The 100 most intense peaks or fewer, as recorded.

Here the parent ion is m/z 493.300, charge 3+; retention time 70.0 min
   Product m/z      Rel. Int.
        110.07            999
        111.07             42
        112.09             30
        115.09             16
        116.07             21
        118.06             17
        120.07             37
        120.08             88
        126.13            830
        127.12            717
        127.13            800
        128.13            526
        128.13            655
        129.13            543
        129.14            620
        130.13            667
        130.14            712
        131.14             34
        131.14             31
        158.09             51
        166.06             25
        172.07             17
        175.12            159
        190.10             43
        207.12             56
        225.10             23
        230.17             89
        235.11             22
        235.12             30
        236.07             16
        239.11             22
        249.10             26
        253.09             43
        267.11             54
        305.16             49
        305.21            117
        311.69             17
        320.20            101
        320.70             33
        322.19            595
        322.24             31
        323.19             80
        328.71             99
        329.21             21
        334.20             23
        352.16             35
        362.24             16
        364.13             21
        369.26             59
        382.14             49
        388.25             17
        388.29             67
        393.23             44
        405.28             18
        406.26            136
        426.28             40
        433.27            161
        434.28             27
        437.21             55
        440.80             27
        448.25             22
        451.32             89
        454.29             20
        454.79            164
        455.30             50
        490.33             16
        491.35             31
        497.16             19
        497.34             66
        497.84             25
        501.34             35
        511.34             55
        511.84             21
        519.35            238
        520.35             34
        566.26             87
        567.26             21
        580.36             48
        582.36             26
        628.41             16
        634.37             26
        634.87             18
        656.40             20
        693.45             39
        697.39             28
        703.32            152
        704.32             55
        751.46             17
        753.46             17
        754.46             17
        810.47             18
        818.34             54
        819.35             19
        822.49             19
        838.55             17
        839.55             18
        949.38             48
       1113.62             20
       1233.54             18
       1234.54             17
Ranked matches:
  (+304.21)-TIHELEK(+304.21) 98%
PTMs: a TMTpro tag on the N-terminus and a TMTpro tag on K7; Chemical formula: C54[13C]14H114N12[15N]4O19; Monoisotopic mass: 1476.8797 Da; Bond coverage: 6 of 6; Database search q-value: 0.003
Peak identities: 451.32 y1 | 580.36 y2 | 693.45 y3 | 822.49 y4 | 406.26 b1 | 519.35 b2 | 656.40 b3 | 328.71 b3^2+ | 393.23 b4^2+ | 501.34 b2-H2O | 491.35 a2 | 628.41 a3 | 110.07 immonium H | 305.21 intact tag | 126.13 reporter ion | 127.12 reporter ion | 127.13 reporter ion | 128.13 reporter ion | 128.13 reporter ion | 129.13 reporter ion | 129.14 reporter ion | 130.13 reporter ion | 130.14 reporter ion | 131.14 reporter ion | 131.14 reporter ion | 111.07 immonium H iso1 | 329.21 b3^2+ iso1 | 520.35 b2 iso1
Likely also present: (+304.21)-K(+304.21)NGLMDHEDFR, charge 4, m/z 493.27; its peaks: 175.12 y1 | 322.19 y2 | 437.21 y3 | 566.26 y4 | 703.32 y5 | 818.34 y6 | 949.38 y7 | 1233.54 y10

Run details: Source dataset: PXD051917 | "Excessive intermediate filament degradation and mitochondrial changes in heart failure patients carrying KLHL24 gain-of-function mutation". The sample material stems from Homo sapiens. Proteins were cut into peptides with trypsin. Peptides were fragmented with HCD and the spectra were recorded on Orbitrap Exploris 480.